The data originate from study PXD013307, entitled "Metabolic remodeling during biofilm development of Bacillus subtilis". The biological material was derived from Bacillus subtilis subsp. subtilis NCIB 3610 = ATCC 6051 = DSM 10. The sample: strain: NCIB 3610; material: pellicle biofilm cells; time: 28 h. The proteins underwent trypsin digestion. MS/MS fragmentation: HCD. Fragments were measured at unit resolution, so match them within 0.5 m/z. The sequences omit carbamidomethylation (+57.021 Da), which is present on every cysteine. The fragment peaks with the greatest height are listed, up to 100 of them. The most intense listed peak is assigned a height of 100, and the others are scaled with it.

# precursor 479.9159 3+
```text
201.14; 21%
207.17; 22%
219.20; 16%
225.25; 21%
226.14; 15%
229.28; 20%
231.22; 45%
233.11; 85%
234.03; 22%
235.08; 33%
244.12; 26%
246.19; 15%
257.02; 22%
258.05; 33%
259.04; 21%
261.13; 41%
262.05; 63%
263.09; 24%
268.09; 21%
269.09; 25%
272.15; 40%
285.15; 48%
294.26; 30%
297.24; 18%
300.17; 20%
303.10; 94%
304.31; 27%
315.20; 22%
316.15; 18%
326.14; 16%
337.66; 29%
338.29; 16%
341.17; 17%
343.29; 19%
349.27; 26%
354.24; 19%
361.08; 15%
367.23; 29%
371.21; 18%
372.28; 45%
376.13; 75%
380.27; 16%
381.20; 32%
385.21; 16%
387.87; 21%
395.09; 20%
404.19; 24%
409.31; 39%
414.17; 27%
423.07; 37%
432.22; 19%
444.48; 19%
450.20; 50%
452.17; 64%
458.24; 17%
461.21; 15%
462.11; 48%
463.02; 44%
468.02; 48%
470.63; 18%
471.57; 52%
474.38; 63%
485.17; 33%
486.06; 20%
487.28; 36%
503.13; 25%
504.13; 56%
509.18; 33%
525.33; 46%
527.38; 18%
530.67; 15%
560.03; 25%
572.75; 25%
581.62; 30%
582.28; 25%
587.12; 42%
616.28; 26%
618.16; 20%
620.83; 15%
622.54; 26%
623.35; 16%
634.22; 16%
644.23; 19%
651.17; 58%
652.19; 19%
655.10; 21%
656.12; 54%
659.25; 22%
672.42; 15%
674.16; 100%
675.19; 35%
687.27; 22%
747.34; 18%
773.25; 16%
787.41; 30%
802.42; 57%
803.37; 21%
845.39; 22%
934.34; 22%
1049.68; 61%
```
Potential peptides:
  KFLDFLSHFHF	99%
Mods: none | Chemical formula: C73H96N16O15 | Calculated mass: 1436.7241 Da | Precursor error: +1.2 ppm | Matched intensity: 23% | Backbone bonds with an ion: 9 of 10 | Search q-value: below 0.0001 | Protein match: HTH-type transcriptional regulator CitR (citR, P39127) | Observed mass: 1436.726 Da | Residues the ladder does not order: H10-F11
Peaks accounted for:
- b2-H2O, 258.05
- y2, 303.10
- b5²⁺, 326.14
- y5²⁺, 337.66
- a3, 361.08
- y3, 450.20
- y7²⁺, 468.02
- b4, 504.13
- y8²⁺, 525.33
- y9²⁺, 581.62
- y4, 587.12
- b5, 651.17
- b5+i, 652.19
- y10²⁺, 655.10
- y5, 674.16
- y5+i, 675.19
- y7, 934.34